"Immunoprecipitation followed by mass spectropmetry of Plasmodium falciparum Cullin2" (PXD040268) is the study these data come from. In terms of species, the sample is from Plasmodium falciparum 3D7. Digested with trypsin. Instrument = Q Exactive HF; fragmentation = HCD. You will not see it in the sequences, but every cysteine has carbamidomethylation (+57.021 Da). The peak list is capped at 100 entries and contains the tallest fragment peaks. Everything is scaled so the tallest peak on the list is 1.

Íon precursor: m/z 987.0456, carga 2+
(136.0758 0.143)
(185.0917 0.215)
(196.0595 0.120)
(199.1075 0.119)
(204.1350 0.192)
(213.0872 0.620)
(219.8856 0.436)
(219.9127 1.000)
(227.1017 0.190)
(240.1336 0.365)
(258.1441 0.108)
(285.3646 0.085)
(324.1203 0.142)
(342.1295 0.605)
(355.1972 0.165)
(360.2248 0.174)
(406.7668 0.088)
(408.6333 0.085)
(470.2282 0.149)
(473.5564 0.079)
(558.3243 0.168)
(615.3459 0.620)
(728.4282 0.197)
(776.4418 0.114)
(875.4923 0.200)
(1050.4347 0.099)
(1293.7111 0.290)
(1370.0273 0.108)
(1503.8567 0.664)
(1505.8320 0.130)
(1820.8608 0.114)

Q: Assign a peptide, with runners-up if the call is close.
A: DPEKPIGTFLFLGPTGVGK [99%]

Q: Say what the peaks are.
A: y2 +GK at 204.14 | y4 +GV at 360.22 | y6 +PT at 558.32 | y7 +G at 615.35 | y8 +L at 728.43 | y9 +F at 875.49 | y13 at 1293.71 | y15 +PI at 1503.86 | b2 +DP at 213.09 | b3 +E at 342.13 | b4 +K at 470.23 | b3-H2O at 324.12 | a2 at 185.09 | int(PT) at 199.11 | int(PE) at 227.10 | int(EK-H2O) at 240.13 | int(EK) at 258.14 | int(PEK) at 355.20

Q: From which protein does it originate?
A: Heat shock protein 101 (PF3D7_1116800, Q8IIJ8), residues 626 to 644.

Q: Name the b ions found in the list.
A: b2, b3 and b4.

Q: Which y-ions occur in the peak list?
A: y2, y4, y6, y7, y8, y9, y13 and y15.

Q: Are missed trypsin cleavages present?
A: None were missed.